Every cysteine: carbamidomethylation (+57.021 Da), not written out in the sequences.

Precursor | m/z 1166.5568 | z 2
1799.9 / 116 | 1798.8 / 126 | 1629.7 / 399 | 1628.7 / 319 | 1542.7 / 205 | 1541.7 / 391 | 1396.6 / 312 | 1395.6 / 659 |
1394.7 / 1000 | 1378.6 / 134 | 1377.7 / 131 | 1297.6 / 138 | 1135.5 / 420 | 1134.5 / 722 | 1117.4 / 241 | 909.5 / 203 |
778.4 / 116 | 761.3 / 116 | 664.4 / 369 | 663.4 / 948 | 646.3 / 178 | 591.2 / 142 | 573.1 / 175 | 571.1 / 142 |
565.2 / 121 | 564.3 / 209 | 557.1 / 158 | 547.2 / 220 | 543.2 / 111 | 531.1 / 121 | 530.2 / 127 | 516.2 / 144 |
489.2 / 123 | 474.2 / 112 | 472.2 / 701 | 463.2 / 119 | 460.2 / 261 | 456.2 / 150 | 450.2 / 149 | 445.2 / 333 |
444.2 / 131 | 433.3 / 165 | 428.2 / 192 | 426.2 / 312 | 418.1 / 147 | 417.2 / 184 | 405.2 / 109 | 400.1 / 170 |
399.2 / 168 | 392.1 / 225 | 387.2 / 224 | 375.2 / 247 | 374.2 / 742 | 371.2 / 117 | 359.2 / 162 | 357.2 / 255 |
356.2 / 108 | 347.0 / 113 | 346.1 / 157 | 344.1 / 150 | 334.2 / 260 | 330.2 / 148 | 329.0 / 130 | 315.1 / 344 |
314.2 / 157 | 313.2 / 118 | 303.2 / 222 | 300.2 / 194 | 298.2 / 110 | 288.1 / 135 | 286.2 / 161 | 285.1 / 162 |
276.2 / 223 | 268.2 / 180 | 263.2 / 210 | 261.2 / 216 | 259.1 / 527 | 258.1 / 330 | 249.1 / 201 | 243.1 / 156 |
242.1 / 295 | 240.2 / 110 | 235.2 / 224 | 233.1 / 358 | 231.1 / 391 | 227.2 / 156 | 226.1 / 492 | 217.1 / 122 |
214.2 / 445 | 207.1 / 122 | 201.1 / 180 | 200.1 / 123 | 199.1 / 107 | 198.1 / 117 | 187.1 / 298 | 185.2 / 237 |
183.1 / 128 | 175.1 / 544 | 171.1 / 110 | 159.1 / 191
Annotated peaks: y1 at 175.1 | y2 at 303.2 | y3 at 450.2 | y4 at 564.3 | y5 at 663.4 | y6 at 778.4 | y7 at 909.5 | y9 at 1134.5 | y10 at 1297.6 | y11 at 1394.7 | y12 at 1541.7 | y13 at 1628.7 | y15 at 1798.8 | b3 at 392.1 | b4 at 463.2 | b6 at 591.2 | y2-H2O at 285.1 | y3-NH3 at 433.3 | y4-NH3 at 547.2 | y5-NH3 at 646.3 | y6-NH3 at 761.3 | y9-NH3 at 1117.4 | y11-NH3 at 1377.7 | b2-H2O at 259.1 | b3-H2O at 374.2 | b4-H2O at 445.2 | b5-H2O at 516.2 | b6-H2O at 573.1 | a2 at 249.1 | b3-H2O+i at 375.2 | y5+i at 664.4 | y9+i at 1135.5 | y11-NH3+i at 1378.6 | y11+i at 1395.6 | y12+i at 1542.7 | y13+i at 1629.7 | y15+i at 1799.9
Assignment: EFDAAGISFPYPQMDVNFKR
Estimated confidence: 99%
Runners-up: none in contention
Chemical formula: C107H154N26O31S
Intensity explained: 48%
Backbone bonds with an ion: 16 of 19
From protein: Small-conductance mechanosensitive channel (mscS, P0C0S2)
Taxon: Escherichia coli

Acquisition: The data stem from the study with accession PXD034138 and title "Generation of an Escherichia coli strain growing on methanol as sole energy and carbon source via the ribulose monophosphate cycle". Sample origin: Escherichia coli. Recorded for this sample: material: cells. Digestion of the proteins employed trypsin. Analysis was carried out on Orbitrap Fusion Lumos. Fragment m/z values are accurate only to about 0.5.